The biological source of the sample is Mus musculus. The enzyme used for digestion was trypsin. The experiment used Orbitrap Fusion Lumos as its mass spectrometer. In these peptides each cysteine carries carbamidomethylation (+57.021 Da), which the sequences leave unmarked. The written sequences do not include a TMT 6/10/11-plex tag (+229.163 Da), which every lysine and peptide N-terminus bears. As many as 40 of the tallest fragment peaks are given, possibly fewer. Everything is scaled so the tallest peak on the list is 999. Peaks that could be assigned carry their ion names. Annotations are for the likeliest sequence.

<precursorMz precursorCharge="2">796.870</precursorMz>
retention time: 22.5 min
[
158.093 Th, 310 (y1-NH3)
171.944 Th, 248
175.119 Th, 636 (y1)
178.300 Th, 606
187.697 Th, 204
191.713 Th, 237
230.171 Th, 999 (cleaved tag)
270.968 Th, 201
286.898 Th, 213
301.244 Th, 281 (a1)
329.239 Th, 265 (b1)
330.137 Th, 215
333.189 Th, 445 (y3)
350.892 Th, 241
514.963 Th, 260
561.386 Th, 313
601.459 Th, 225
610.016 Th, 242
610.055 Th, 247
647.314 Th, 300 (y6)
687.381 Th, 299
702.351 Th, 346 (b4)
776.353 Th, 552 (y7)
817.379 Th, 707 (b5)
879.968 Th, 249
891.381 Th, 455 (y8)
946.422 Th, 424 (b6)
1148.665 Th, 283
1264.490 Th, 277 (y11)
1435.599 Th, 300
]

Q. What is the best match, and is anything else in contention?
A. VEEDDEGQETGR, 99%